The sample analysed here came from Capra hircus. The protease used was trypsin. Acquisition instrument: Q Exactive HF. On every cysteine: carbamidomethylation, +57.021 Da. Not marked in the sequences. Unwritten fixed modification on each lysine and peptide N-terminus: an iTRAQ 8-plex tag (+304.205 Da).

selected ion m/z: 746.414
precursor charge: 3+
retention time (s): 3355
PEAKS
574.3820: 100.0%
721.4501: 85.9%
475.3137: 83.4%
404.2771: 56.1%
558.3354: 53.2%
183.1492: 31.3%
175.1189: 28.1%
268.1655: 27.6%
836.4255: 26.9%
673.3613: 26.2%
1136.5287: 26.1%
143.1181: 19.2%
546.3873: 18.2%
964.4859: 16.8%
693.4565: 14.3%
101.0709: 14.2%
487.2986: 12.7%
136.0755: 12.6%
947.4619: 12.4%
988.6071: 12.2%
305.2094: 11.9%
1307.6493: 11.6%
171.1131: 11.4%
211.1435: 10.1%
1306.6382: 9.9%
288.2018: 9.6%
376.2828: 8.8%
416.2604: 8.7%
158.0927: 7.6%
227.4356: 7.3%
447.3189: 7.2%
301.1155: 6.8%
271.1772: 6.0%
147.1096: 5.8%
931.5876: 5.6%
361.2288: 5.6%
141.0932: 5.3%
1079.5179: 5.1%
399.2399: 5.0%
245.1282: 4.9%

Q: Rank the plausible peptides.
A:
1. VAVFPIGIGDQYDAAQLR (confidence 99%)

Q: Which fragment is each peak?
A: y1 +R at 175.1189, y2 +L at 288.2018, y3 +Q at 416.2604, y4 +A at 487.2986, y5 +A at 558.3354, y6 +D at 673.3613, y7 +Y at 836.4255, y8 +Q at 964.4859, y9 +D at 1079.5179, y10 +G at 1136.5287, y12 +GI at 1306.6382, b1 +V at 404.2771, b2 +A at 475.3137, b3 +V at 574.3820, b4 +F at 721.4501, b6 +PI at 931.5876, b7 +G at 988.6071, y1-NH3 at 158.0927, y2-NH3 at 271.1772, y3-NH3 at 399.2399, y8-NH3 at 947.4619, a1 at 376.2828, a2 at 447.3189, a3 at 546.3873, a4 at 693.4565, internal AV-CO at 143.1181, internal AV at 171.1131, internal PI-CO at 183.1492, internal PI at 211.1435, internal FP at 245.1282, internal PIG at 268.1655, internal GDQ at 301.1155, immonium Q at 101.0709, immonium Y at 136.0755, cleaved tag at 305.2094, y12 M+1 at 1307.6493

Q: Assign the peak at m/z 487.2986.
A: The peak at m/z 487.2986 comes from y4, that is, the last 4 residues (AQLR), charge 1+.